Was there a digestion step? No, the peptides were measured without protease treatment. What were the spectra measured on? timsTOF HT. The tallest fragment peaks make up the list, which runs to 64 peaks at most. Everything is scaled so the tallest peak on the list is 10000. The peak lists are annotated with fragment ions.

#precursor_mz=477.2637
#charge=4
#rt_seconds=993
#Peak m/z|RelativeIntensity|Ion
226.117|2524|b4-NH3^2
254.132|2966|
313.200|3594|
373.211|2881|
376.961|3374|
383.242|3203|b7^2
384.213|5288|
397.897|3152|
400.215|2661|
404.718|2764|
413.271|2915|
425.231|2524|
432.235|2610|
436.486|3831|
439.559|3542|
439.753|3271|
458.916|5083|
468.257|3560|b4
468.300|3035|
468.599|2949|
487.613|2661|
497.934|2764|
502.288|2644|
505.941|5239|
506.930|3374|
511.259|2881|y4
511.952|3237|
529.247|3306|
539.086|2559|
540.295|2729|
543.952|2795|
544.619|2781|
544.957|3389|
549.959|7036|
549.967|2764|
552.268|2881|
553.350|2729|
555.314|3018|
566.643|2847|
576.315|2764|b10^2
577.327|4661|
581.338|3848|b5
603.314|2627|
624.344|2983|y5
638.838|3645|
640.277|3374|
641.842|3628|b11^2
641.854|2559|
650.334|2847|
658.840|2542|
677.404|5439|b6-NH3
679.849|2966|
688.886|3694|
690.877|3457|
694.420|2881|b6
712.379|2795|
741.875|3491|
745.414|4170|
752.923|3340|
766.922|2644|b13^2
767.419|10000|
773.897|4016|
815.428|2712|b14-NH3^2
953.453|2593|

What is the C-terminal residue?
Residue: glutamine (Q).

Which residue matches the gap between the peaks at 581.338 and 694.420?
The gap equals 113.082 and corresponds to leucine or isoleucine (L/I), which has a residue mass of 113.084.

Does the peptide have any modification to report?
Nope.

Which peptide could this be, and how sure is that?
KTTHLIAKEEMIHNLQ 0.99

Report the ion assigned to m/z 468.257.
Ion: b4. m/z: 468.257. Corresponds to the first 4 residues (KTTH), charge 1+.